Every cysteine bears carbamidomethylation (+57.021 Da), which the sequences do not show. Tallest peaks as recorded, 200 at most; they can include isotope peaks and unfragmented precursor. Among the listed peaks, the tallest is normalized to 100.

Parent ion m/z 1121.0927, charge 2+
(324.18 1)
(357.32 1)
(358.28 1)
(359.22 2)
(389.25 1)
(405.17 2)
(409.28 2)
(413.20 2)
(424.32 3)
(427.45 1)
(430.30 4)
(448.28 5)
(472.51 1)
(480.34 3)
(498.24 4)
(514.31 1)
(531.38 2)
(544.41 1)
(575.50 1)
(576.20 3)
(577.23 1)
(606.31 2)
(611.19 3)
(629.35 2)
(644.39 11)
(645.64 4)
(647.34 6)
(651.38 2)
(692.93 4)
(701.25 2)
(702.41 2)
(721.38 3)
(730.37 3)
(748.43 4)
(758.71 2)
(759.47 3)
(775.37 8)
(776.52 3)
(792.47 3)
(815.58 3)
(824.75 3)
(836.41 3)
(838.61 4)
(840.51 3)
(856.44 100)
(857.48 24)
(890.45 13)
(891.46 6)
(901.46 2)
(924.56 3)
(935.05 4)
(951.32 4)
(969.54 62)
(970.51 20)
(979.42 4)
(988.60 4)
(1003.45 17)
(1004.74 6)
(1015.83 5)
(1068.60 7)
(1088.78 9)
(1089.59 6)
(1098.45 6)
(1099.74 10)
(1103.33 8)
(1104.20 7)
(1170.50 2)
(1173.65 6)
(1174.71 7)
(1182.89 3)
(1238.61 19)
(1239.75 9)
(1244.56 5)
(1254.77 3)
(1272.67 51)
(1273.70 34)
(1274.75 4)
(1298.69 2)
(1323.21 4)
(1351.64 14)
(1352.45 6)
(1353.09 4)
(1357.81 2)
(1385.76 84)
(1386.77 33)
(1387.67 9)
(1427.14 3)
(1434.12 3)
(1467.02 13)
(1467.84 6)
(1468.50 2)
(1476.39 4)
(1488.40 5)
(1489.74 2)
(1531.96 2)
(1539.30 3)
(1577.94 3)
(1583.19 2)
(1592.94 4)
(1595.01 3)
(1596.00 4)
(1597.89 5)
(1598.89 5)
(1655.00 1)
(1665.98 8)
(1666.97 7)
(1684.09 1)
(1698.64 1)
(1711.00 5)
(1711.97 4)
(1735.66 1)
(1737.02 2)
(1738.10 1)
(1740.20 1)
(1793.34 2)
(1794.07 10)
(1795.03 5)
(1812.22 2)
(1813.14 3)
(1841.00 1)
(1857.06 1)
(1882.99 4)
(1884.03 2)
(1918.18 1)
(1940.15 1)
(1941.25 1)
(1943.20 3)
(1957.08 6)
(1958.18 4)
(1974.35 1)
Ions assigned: 359.22 -> y3, 430.30 -> y4, 644.39 -> y6, 759.47 -> y7, 856.44 -> y8, 969.54 -> y9, 1068.60 -> y10, 1238.61 -> y12, 1351.64 -> y13, 1467.02 -> y14, 1595.01 -> y15, 1665.98 -> y16, 1737.02 -> y17, 1794.07 -> y18, 1957.08 -> y19, 448.28 -> b3, 576.20 -> b5, 647.34 -> b6, 775.37 -> b7, 890.45 -> b8, 1003.45 -> b9, 1173.65 -> b11, 1272.67 -> b12, 1385.76 -> b13, 1597.89 -> b15, 1711.00 -> b16, 1882.99 -> b18, 1577.94 -> y15-NH3, 629.35 -> b6-H2O, 1098.45 -> b10-H2O, 776.52 -> b7 isotope, 857.48 -> y8 isotope, 891.46 -> b8 isotope, 970.51 -> y9 isotope, 1239.75 -> y12 isotope, 1273.70 -> b12 isotope, 1352.45 -> y13 isotope, 1386.77 -> b13 isotope, 1467.84 -> y14 isotope, 1598.89 -> b15 isotope, 1666.97 -> y16 isotope, 1711.97 -> b16 isotope, 1738.10 -> y17 isotope, 1884.03 -> b18 isotope, 1958.18 -> y19 isotope
Rank 1: FHYGAAQDLLGVIPDLTAFGK(+8.01) (confidence 0.99)
Mods: a heavy SILAC label on K21
Molecular formula: C99[13C]6H157N23[15N]2O29
Theoretical neutral mass: 2240.1721 Da
Error: -0.6 ppm
Intensity explained: 72%
Bonds covered: 16 of 20
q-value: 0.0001
From protein: Glutamate-1-semialdehyde 2,1-aminomutase 2 (hemL2, A6QI46)
Position in protein: 248-268
Organism: Staphylococcus aureus
Precursor neutral mass: 2240.171 Da
Stretches of unproven order: F1-H2, L10-G11, F19-K21

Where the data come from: The sample was prepared from Staphylococcus aureus subsp. aureus str. Newman. Glass-bead lysis, TCEP reduction, iodoacetamide alkylation, tryptic in-solution digest, C18 ZipTip desalting; nanoLC (20 cm C18, 180 min acetonitrile gradient) on Orbitrap Elite/Velos Pro, full scan at 60,000 resolution, top-20 CID MS/MS in ion trap. Sample details: strain: Newman; material: cells; medium: chemically defined medium without methionine; treatment: methionine addition after methionine deprivation; dose: 10 mM methionine. The digestion used trypsin. Low-resolution MS/MS; allow 0.5 m/z on fragment masses.